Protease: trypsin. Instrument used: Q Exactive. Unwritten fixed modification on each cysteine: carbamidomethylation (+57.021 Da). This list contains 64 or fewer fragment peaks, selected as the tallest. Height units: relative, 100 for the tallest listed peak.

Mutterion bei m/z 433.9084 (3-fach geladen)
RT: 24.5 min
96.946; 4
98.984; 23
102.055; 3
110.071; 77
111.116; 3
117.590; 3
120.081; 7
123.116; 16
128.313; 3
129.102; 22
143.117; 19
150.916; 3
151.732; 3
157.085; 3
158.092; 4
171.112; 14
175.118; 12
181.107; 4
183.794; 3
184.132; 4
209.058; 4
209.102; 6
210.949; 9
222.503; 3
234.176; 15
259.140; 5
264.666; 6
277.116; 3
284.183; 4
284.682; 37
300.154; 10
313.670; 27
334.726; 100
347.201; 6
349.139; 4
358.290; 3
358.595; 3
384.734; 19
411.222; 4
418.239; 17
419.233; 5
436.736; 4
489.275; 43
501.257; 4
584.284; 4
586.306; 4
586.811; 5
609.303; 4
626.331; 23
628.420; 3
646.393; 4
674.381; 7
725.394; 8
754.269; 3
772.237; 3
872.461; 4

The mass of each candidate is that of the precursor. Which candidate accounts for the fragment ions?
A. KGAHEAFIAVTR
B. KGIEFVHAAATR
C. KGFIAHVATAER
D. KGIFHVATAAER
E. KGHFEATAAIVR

KGIEFVHAAATR, labeled B.

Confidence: 99%
Fragment ions: {"110.07": "immonium H", "489.28": "y5", "313.67": "y6++", "626.33": "y6", "143.12": "internal GI-CO", "418.24": "y4", "171.11": "internal GI", "175.12": "y1", "300.15": "internal GIE", "725.39": "y7", "674.38": "b6", "120.08": "immonium F", "209.10": "internal HA", "347.20": "y3", "259.14": "y2-NH3", "586.81": "y11++ isotope", "411.22": "b4-NH3", "436.74": "y8++", "158.09": "y1-NH3", "181.11": "internal HA-CO", "872.46": "y8", "501.26": "y9++", "586.31": "y11++", "609.30": "y6-NH3", "102.06": "immonium E", "277.12": "internal EF"}